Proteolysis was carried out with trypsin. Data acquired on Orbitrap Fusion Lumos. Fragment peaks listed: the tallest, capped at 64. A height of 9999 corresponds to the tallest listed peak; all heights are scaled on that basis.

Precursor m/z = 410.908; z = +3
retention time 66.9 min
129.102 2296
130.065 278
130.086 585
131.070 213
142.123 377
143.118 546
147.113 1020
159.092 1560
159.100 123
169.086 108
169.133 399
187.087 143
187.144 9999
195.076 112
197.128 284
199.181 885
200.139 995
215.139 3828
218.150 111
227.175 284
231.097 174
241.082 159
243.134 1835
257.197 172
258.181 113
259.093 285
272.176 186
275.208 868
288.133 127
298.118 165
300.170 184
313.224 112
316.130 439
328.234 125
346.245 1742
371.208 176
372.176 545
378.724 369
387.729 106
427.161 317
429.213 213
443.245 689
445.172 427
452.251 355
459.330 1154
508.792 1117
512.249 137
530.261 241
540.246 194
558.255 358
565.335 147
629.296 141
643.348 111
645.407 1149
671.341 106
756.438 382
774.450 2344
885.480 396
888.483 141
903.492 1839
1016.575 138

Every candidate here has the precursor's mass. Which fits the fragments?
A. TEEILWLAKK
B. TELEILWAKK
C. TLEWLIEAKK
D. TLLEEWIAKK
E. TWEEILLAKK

Candidate D, TLLEEWIAKK. Ion types: b and y; matched: 8 for A, 7 for B, 11 for C, 14 for D and 7 for E.

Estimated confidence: almost certain
Fragment matches: 147.113 y1+; 275.208 y2+; 346.245 y3+; 459.330 y4+; 645.407 y5+; 774.450 y6+; 387.729 y6++; 903.492 y7+; 452.251 y7++; 1016.575 y8+; 508.792 y8++; 565.335 y9++; 215.139 b2+; 885.480 b7+; 129.102 y1-H2O+; 130.086 y1-NH3+; 257.197 y2-H2O+; 258.181 y2-NH3+; 328.234 y3-H2O+; 756.438 y6-H2O+; 378.724 y6-H2O++; 443.245 y7-H2O++; 197.128 b2-H2O+; 187.144 a2+; 199.181 int(LL-CO); 200.139 int(AK); 227.175 int(LL); 231.097 int(EE-CO); 241.082 int(EE-H2O); 243.134 int(LE); 259.093 int(EE); 272.176 int(WI-CO); 288.133 int(EW-CO); 298.118 int(EW-H2O); 300.170 int(WI); 313.224 int(IAK); 316.130 int(EW); 371.208 int(WIA); 372.176 int(LEE); 427.161 int(EEW-H2O); 429.213 int(EWI); 445.172 int(EEW); 558.255 int(LEEW); 159.092 W immonium